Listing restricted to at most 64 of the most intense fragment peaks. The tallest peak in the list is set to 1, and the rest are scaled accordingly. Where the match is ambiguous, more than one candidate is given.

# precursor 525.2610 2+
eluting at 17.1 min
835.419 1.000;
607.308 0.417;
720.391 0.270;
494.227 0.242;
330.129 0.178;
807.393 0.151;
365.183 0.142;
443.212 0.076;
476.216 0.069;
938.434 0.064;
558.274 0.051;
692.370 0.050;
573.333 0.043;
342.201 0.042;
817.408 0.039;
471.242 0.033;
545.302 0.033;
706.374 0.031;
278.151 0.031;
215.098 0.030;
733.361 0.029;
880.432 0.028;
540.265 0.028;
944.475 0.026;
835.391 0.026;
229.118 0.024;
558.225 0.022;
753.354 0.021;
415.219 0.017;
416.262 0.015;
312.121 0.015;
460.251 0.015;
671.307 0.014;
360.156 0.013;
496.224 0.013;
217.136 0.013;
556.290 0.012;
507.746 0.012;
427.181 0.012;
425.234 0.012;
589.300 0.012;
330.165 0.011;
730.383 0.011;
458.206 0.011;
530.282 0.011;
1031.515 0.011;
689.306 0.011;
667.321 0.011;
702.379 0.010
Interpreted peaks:
| m/z | ion |
|---|---|
| 278.151 | y(2) +MK |
| 365.183 | y(3) +S |
| 494.227 | y(4) +E |
| 607.308 | y(5) +I |
| 720.391 | y(6) +L |
| 835.419 | y(7) +D |
| 215.098 | b(2) +DV |
| 330.129 | b(3) +D |
| 443.212 | b(4) +L |
| 556.290 | b(5) +I |
| 476.216 | y(4)-H2O |
| 589.300 | y(5)-H2O |
| 702.379 | y(6)-H2O |
| 817.408 | y(7)-H2O |
| 312.121 | b(3)-H2O |
| 667.321 | b(6)-H2O |
| 415.219 | a(4) |
| 229.118 | int DL |
| 330.165 | int IES |
| 342.201 | int DLI |
| 471.242 | int DLIE |
Likeliest peptide: DVDLIESMK
Certainty: 99%
Chemical formula: C44H76N10O17S | Calculated mass: 1048.5111 Da | Protein: V-type proton ATPase subunit E (VMA4, P22203) | Order taken from the database: D1-V2, M8-K9

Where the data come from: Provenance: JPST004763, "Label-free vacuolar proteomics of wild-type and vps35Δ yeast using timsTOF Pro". The biological source of the sample is Saccharomyces cerevisiae. Sample details: strain: BY4741; material: isolated vacuoles; genotype: vps35 deletion; time: stationary phase. The peptides come from proteins digested with trypsin. The data come from timsTOF Pro.